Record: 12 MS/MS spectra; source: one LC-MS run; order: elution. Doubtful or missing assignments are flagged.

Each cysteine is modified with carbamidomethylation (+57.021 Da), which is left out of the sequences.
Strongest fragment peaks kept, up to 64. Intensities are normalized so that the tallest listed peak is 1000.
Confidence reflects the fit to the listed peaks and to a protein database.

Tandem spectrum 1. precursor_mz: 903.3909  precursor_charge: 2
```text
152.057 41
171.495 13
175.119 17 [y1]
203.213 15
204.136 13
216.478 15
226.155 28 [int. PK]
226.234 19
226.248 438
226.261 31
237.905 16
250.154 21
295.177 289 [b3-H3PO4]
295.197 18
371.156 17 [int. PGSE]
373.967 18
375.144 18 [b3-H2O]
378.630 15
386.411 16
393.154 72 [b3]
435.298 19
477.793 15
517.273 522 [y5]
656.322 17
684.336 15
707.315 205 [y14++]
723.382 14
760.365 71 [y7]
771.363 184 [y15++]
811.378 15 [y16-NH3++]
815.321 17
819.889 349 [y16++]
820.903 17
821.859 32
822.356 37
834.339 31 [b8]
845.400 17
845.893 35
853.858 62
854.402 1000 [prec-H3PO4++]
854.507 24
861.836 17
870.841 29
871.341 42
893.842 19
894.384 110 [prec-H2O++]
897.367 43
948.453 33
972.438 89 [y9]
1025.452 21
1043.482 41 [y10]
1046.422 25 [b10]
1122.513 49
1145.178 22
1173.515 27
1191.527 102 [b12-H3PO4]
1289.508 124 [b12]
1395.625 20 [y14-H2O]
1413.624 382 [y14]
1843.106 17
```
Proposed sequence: S[Phospho]PKPGSEAPDQDPGSTR - 99%
Chemical formula: C70H113N22O32P
Theoretical neutral mass: 1804.7629 Da
Cleavages seen: 8 of 16
Observed mass: 1804.767 Da
Stretches of unproven order: P4-E7, P9-D10, Q11-D12, P13-T16

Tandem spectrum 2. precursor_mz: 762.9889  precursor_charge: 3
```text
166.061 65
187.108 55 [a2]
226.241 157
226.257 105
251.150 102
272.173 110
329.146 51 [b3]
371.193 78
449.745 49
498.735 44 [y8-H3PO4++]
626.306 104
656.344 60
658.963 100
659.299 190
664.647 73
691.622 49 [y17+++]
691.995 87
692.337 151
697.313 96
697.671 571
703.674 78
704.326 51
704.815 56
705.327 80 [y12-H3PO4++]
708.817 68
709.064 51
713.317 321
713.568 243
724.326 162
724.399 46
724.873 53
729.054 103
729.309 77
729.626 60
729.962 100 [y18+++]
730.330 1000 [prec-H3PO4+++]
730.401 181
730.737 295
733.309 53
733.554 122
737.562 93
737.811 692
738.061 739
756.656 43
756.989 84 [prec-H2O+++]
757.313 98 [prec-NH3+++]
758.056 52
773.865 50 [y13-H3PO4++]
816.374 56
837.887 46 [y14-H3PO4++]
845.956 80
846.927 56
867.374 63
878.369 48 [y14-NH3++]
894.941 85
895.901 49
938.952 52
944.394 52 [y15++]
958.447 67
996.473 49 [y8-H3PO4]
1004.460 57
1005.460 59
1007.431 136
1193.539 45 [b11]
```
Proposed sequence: VDNADQHANLDDSVKS[Phospho]RS[Phospho]R - 35%; else VDNADQHANLDDS[Phospho]VKS[Phospho]RSR - 30%; else VDNADQHANLDDS[Phospho]VKSRS[Phospho]R - 25%
Observed mass: 2285.945 Da

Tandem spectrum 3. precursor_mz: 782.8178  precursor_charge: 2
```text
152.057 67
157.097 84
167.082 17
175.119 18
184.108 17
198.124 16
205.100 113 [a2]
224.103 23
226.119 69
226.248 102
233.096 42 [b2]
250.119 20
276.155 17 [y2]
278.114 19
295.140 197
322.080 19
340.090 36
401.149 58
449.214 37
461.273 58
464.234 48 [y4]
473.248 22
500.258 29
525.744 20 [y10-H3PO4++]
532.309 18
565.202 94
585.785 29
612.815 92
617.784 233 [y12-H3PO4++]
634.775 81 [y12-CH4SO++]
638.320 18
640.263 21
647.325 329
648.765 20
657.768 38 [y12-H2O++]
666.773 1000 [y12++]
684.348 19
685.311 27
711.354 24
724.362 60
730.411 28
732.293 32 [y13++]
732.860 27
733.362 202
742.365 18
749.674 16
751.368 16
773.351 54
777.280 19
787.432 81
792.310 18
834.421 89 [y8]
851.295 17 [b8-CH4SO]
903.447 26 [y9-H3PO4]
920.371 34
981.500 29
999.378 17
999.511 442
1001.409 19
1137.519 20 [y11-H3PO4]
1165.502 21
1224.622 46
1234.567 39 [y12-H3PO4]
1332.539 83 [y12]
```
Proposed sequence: TMPSM[Oxidation]S[Phospho]PSSVSTEK - 99%
Chemical formula: C59H102N15O28PS2
Theoretical neutral mass: 1563.6198 Da
Cleavages seen: 5 of 13
Observed mass: 1563.621 Da
Stretches of unproven order: P3-S6, P7-V10, S11-T12, E13-K14

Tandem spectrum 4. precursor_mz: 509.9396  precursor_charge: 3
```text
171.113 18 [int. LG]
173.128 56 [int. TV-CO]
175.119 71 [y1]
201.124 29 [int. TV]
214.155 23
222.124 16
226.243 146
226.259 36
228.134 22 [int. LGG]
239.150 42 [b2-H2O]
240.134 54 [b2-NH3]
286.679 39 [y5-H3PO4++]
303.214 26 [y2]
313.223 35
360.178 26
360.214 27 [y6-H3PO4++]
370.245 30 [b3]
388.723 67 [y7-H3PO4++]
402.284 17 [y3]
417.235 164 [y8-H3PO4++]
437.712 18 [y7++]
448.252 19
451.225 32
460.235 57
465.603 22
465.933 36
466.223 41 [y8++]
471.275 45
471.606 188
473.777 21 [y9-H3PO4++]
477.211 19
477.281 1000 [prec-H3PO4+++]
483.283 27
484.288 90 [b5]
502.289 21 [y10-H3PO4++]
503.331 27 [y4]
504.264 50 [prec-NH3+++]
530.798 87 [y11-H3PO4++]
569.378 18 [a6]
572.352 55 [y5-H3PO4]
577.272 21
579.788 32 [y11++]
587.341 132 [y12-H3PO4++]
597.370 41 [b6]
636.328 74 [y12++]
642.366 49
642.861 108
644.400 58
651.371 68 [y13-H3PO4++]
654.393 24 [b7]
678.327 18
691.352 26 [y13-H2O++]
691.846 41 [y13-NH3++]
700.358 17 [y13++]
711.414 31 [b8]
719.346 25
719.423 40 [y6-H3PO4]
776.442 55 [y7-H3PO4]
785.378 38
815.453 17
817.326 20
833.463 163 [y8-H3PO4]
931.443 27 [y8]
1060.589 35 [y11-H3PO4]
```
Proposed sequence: KQLGGIGGFS[Phospho]TVKR - 95%
Chemical formula: C64H111N20O21P
Theoretical neutral mass: 1526.7970 Da
Cleavages seen: 11 of 13
Observed mass: 1526.797 Da
Stretches of unproven order: F9-S10

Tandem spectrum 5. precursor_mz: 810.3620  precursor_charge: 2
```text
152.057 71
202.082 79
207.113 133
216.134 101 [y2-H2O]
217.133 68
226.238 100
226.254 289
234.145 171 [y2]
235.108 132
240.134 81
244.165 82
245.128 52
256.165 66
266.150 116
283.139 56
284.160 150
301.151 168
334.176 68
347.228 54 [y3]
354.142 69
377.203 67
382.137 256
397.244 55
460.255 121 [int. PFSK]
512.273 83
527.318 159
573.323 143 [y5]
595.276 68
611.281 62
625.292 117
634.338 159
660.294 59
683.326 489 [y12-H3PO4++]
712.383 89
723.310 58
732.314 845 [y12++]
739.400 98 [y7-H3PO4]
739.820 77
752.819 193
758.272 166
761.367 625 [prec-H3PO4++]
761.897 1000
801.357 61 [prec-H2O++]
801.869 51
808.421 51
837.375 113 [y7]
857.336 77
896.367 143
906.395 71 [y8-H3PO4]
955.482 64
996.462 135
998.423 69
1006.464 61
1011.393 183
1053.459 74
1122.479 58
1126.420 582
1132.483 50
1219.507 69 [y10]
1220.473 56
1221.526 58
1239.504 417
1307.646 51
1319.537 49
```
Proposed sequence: GVPFSKS[Phospho]PS[Phospho]PEISK - 98%
Chemical formula: C66H108N16O27P2
Theoretical neutral mass: 1618.7045 Da
Cleavages seen: 6 of 13
Observed mass: 1618.709 Da
Stretches of unproven order: G1-V2, P3-F4, S5-S7, P8-S9, P10-E11, S13-K14

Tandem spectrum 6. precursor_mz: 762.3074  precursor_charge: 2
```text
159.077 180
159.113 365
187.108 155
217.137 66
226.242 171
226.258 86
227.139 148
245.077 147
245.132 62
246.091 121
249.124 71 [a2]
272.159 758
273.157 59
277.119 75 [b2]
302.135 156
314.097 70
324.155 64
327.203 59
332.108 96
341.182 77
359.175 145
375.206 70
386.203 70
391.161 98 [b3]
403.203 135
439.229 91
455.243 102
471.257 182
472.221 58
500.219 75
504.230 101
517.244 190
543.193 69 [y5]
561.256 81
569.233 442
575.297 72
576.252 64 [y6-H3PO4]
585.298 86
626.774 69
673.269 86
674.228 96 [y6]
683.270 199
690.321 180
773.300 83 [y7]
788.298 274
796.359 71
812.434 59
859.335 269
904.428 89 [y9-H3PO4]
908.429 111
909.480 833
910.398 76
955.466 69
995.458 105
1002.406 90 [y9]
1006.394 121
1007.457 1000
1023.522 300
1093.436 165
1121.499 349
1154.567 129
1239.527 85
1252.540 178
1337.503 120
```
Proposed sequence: FENMTQVMGGS[Phospho]SR - 45%; else FENMTQVMGGSS[Phospho]R - 45%
Observed mass: 1522.600 Da

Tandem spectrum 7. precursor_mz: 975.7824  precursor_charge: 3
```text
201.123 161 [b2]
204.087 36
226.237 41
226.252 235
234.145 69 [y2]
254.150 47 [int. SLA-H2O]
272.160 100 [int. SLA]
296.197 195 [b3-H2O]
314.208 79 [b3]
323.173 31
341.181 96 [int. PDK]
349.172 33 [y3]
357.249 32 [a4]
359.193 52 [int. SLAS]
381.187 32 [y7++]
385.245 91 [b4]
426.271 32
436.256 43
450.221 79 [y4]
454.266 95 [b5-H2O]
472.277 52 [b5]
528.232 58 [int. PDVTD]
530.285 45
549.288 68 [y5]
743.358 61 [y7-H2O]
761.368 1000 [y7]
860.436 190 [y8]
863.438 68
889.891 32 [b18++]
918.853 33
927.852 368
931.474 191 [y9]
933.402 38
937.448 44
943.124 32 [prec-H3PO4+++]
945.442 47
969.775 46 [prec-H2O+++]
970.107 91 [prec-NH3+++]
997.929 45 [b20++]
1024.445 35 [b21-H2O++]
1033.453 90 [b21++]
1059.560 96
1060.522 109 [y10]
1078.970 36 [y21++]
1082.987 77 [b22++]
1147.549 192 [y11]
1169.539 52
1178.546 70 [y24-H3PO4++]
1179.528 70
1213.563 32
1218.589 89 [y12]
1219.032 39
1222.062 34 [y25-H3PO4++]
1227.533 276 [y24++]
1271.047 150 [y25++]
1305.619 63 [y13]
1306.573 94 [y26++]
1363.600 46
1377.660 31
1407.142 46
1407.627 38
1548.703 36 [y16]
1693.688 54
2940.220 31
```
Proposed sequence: ISLASPAETS[Phospho]PDKGDASASEAVPDVTDSK - 85%; else ISLASPAET[Phospho]SPDKGDASASEAVPDVTDSK - 15%
Chemical formula: C118H194N31O53P
Theoretical neutral mass: 2924.3176 Da
Cleavages seen: 17 of 28
Protein match: Actin-related protein 9 (ARP9, Q9LSW2)
Taxon: Arabidopsis thaliana
Observed mass: 2924.325 Da
Stretches of unproven order: I1-S2, P6-E8, T9-K13, G14-A16, P23-D24, S28-K29

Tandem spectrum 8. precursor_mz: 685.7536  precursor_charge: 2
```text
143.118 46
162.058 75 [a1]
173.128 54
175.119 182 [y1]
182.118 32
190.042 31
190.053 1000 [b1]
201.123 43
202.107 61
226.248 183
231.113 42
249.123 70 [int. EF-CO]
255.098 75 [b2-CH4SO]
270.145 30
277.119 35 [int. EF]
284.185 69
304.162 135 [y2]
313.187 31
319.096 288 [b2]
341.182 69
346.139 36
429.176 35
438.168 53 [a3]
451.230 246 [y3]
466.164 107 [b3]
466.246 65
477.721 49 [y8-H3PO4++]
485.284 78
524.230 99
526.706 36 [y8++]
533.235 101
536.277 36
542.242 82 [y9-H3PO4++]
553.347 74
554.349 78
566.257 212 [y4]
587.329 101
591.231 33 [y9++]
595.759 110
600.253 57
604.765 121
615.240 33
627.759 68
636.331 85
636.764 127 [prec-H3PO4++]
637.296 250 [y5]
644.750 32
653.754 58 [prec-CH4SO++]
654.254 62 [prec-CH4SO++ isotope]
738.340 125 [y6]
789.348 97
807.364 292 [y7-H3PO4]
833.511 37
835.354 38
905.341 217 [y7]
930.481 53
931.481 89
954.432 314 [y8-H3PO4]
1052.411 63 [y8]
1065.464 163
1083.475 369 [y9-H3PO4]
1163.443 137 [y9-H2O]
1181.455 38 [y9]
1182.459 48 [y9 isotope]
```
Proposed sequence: [Acetyl]-M[Oxidation]EFS[Phospho]TADFER - 98%
Chemical formula: C55H80N13O24PS
Theoretical neutral mass: 1369.4897 Da
Cleavages seen: 9 of 9
Observed mass: 1369.493 Da
Stretches of unproven order: none

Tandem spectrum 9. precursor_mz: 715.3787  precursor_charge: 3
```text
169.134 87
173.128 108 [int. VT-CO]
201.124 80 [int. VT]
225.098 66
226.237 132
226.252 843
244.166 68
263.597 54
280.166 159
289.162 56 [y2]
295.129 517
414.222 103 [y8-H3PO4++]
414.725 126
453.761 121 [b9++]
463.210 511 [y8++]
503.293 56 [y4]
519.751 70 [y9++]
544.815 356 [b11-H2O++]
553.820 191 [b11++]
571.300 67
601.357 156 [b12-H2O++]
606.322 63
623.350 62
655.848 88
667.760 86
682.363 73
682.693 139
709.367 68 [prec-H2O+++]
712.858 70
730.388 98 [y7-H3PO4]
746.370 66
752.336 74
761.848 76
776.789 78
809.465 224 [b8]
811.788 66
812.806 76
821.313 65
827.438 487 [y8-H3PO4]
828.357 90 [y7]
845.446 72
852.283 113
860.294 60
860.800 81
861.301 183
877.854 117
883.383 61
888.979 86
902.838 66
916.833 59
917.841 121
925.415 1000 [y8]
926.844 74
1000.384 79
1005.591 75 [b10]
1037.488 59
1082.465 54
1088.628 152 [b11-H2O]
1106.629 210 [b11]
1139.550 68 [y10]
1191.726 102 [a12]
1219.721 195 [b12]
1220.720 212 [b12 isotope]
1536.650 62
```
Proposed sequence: INVRPGTAPVTIPSS[Phospho]ATLNR - 55%; else INVRPGTAPVTIPS[Phospho]SATLNR - 25%; else INVRPGTAPVTIPSSAT[Phospho]LNR - 10%
Observed mass: 2143.114 Da

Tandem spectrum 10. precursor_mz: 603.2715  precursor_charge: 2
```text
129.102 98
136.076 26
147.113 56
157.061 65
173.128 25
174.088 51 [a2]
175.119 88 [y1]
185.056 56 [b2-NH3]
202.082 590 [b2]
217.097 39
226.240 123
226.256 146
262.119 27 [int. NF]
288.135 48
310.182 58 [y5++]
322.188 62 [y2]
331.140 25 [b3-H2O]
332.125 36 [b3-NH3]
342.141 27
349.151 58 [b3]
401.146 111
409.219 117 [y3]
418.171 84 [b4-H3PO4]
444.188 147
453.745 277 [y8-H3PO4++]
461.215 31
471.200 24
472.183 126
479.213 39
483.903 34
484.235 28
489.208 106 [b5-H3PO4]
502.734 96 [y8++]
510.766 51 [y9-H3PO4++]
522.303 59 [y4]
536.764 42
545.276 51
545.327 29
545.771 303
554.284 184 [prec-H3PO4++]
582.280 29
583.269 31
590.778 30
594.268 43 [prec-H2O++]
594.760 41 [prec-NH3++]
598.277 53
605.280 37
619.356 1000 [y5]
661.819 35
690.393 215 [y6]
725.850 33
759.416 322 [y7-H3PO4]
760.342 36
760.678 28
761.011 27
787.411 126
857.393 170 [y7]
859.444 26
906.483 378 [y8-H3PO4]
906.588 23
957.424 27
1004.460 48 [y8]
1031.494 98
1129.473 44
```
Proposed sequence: SNFS[Phospho]APLSFR - 99%
Chemical formula: C51H77N14O18P
Theoretical neutral mass: 1204.5278 Da
Cleavages seen: 8 of 9
Observed mass: 1204.528 Da
Stretches of unproven order: S1-N2

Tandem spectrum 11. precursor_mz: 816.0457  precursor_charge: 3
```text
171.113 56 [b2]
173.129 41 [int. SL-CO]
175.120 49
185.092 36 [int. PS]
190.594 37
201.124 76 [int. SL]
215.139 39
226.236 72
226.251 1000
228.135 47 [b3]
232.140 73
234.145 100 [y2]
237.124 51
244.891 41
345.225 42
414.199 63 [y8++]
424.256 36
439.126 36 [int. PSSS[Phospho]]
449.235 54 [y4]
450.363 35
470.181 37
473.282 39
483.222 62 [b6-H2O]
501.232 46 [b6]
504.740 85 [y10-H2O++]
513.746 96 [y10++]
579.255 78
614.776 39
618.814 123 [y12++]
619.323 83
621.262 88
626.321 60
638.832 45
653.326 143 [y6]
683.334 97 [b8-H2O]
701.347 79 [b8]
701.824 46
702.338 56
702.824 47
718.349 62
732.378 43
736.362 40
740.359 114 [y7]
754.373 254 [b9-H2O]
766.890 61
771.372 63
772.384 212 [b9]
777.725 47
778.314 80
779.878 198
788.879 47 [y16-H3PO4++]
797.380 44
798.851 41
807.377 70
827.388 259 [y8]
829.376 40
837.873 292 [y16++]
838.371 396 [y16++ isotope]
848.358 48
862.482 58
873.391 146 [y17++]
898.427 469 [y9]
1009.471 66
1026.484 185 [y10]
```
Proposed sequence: GLGDGTSLAPSSS[Phospho]PLQASSGFNTSK - 70%; else GLGDGTSLAPSS[Phospho]SPLQASSGFNTSK - 20%; else GLGDGTSLAPS[Phospho]SSPLQASSGFNTSK - 10%
Observed mass: 2445.115 Da

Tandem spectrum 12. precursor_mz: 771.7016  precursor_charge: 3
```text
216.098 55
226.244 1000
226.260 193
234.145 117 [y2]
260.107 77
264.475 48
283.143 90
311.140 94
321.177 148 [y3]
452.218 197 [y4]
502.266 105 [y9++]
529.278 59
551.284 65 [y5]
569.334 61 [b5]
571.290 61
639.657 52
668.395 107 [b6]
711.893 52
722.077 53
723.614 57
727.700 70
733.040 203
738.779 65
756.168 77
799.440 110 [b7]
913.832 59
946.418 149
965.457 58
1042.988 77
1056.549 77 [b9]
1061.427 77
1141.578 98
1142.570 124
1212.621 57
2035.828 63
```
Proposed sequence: KTPLEVMQESS[Phospho]PNQLVMSSK - 70%; else KTPLEVMQES[Phospho]SPNQLVMSSK - 20%
Observed mass: 2312.083 Da

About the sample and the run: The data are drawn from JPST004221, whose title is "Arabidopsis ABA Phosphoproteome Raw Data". This one is from Arabidopsis thaliana. The study tracks how the Arabidopsis phosphoproteome responds to abscisic acid over time in shoots and roots. Two-week-old wild-type Col-0 seedlings were treated with 50 µM ABA for 0, 15, 30 and 90 min, with three independent biological replicates per condition. Experimental condition: strain: Col-0; genotype: wild type; material: root; treatment: abscisic acid (ABA); dose: 50 µM; time: 0 min; extract: phosphopeptide enrichment (HAMMOC). Digestion enzyme: trypsin. Instrument: Q Exactive, HCD.